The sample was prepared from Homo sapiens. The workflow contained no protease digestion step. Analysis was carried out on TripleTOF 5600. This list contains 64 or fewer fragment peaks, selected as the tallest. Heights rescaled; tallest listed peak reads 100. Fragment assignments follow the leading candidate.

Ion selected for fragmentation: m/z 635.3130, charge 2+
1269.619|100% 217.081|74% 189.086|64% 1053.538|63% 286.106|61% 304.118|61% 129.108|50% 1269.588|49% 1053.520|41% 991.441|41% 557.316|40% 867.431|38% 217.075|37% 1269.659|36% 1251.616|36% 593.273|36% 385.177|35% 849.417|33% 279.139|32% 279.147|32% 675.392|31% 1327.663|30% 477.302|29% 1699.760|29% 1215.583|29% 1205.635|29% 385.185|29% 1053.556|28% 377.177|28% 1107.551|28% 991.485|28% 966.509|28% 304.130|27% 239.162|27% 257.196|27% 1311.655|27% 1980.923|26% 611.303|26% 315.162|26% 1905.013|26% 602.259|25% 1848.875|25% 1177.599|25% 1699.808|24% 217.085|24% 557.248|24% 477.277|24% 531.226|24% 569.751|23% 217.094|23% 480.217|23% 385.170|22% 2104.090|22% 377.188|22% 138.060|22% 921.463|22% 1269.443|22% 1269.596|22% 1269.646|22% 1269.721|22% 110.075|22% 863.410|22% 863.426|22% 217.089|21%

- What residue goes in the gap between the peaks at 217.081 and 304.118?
  The gap comes to 87.037. The residue that fits is serine (S), residue mass 87.032.

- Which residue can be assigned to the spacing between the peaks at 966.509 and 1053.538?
  Between the peaks lies a gap of 87.029, matching serine (S), for which the residue mass is 87.032.

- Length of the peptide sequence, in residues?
  Length: 11 residues.

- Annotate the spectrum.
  [(279.139, "y2 +M[+15.9949]L"), (867.431, "y7"), (966.509, "y8 +V"), (1053.538, "y9 +S"), (217.081, "b2 +SE"), (304.118, "b3 +S"), (863.426, "b8"), (991.485, "b9 +Q"), (286.106, "b3-18"), (385.170, "b4-18"), (189.086, "a2"), (1269.619, "prec")]

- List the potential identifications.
  SESVQKGFQM[+15.9949]L
Reliability: high, 99%

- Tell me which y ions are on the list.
  y2, y7, y8 and y9.

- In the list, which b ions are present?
  b2, b3, b8 and b9.

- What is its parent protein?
  COMM domain-containing protein 3 (COMMD3, Q9UBI1), residues 4 to 14.